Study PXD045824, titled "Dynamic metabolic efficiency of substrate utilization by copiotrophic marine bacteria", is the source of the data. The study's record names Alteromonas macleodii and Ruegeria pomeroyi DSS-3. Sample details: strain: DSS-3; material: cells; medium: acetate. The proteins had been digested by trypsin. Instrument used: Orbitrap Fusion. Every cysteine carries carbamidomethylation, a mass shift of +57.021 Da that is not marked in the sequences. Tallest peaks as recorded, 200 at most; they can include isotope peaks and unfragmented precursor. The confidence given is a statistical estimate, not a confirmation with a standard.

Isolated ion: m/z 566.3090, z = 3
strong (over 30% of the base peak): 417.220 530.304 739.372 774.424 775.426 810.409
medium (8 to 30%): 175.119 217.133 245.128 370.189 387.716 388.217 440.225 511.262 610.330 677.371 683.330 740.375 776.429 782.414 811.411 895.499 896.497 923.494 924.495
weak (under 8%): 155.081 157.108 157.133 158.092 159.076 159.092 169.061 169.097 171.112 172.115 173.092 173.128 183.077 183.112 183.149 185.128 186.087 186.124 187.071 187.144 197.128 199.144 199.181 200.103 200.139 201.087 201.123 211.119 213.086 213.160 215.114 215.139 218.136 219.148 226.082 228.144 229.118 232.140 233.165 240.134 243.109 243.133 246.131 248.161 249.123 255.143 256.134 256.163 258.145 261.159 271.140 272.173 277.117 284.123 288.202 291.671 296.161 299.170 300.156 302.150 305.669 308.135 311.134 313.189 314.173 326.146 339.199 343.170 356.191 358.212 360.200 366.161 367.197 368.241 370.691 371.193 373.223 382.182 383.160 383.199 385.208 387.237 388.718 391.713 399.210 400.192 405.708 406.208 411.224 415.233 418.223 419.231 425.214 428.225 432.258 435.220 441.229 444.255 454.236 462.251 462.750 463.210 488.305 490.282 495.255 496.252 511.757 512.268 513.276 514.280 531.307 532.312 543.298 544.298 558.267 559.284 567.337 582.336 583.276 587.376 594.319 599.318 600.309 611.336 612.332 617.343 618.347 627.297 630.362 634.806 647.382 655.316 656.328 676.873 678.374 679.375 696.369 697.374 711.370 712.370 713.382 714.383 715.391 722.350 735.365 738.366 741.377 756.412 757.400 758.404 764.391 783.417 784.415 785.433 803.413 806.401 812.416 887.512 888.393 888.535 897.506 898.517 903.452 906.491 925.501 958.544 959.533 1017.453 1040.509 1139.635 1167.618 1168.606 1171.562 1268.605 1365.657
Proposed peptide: ARPDAVEALPFLGQGR
Match confidence: very strong, 99%
PTMs: none; Mass error: -0.3 ppm; Explained intensity: 84%; Cleavages seen: 13 of 15; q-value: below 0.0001; Residues the ladder does not order: A1-R2, P3-D4
Interpreted peaks: [(157.108, "y1-H2O+"), (157.133, "internal AL-CO"), (158.092, "y1-NH3+"), (159.076, "internal DA-CO"), (171.112, "internal AV"), (173.092, "internal EA-CO"), (175.119, "y1+"), (183.077, "internal EA-H2O"), (185.128, "internal AL"), (186.087, "internal GQ"), (187.071, "internal DA"), (201.087, "internal EA"), (201.123, "internal VE-CO"), (211.119, "b2-NH3+"), (213.086, "internal PD"), (215.114, "y2-NH3+"), (217.133, "internal PF-CO"), (218.136, "internal PF-CO isotope"), (228.144, "b2+"), (229.118, "internal VE"), (232.140, "y2+"), (233.165, "internal FL-CO"), (243.109, "internal GQG"), (245.128, "internal PF"), (246.131, "internal PF isotope"), (256.134, "b5++"), (261.159, "internal FL"), (284.123, "internal PDA"), (299.170, "internal LGQ"), (300.156, "internal AVE"), (305.669, "b6++"), (343.170, "y3-NH3+"), (356.191, "internal LGQG"), (358.212, "internal LPF"), (360.200, "y3+"), (370.189, "b7++"), (370.691, "b7++ isotope"), (371.193, "internal AVEA"), (387.716, "y7++"), (388.217, "y7++ isotope"), (388.718, "y7++ 2nd isotope"), (399.210, "y4-H2O+"), (400.192, "y4-NH3+"), (405.708, "b8++"), (406.208, "b8++ isotope"), (415.233, "internal PFLG"), (417.220, "y4+"), (418.223, "y4+ isotope"), (440.225, "b4+"), (441.229, "b4+ isotope"), (444.255, "y8++"), (462.251, "b9++"), (462.750, "b9++ isotope"), (511.262, "b5+"), (530.304, "y5+"), (531.307, "y5+ isotope"), (532.312, "y5+ 2nd isotope"), (582.336, "a6+"), (583.276, "internal PDAVEA"), (600.309, "internal PFLGQG"), (610.330, "b6+"), (611.336, "b6+ isotope"), (677.371, "y6+"), (678.374, "y6+ isotope"), (679.375, "y6+ 2nd isotope"), (722.350, "b7-NH3+"), (739.372, "b7+"), (740.375, "b7+ isotope"), (741.377, "b7+ 2nd isotope"), (757.400, "y7-NH3+"), (758.404, "y7-NH3+ isotope"), (774.424, "y7+"), (775.426, "y7+ isotope"), (776.429, "y7+ 2nd isotope"), (782.414, "a8+"), (783.417, "a8+ isotope"), (784.415, "a8+ 2nd isotope"), (810.409, "b8+"), (811.411, "b8+ isotope"), (887.512, "y8+"), (895.499, "a9+"), (896.497, "a9+ isotope"), (897.506, "a9+ 2nd isotope"), (898.517, "a9+ 3rd isotope"), (923.494, "b9+"), (924.495, "b9+ isotope"), (925.501, "b9+ 2nd isotope"), (958.544, "y9+"), (1167.618, "b11+")]
Further peaks fit a co-eluting peptide: ELAAQVAENFDTYTK, charge 3, m/z 567.28; its peaks: b2+ 243.133, y2+ 248.161, b3+ 314.173, b4+ 385.208, y3+ 411.224, y4+ 512.268, b6+ 612.332, y5+ 627.297, b8+ 812.416, y8+ 1017.453